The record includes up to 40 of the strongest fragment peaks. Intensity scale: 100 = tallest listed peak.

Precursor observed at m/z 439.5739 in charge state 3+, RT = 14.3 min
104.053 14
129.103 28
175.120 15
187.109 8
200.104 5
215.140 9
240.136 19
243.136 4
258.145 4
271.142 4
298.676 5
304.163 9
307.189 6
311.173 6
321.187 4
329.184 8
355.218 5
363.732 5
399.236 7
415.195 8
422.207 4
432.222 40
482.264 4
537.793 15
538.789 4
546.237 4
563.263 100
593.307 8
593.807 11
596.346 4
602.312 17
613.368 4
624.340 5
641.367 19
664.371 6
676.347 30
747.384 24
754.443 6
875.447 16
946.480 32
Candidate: IEKAQALMQER, probability 99%
Formula: C55H97N17O18S; Monoisotopic mass: 1315.6918 Da; Error: +6.1 ppm; Protein: Universal stress protein family (DVU_0261, Q72FF3); Position in protein: 220-230
Peak identities: 104.05 immonium M, 175.12 y1, 200.10 int(AQ), 215.14 a2, 240.14 int(EK-H2O), 243.14 b2, 258.15 int(EK), 271.14 int(AQA), 304.16 y2, 311.17 int(EKA-H2O), 321.19 b6++, 329.18 int(EKA), 399.24 int(KAQA), 415.20 y3-NH3, 432.22 y3, 537.79 y9++, 546.24 y4-NH3, 563.26 y4, 593.31 y10-H2O++, 593.81 y10-NH3++, 602.31 y10++, 613.37 a6, 624.34 b6-NH3, 641.37 b6, 676.35 y5, 747.38 y6, 754.44 b7, 875.45 y7, 946.48 y8

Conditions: The study covers Nitratidesulfovibrio vulgaris str. Hildenborough and Methanococcus maripaludis S2. Protein digestion was performed with trypsin. Mass spectrometer Orbitrap Exploris 480, fragmentation HCD.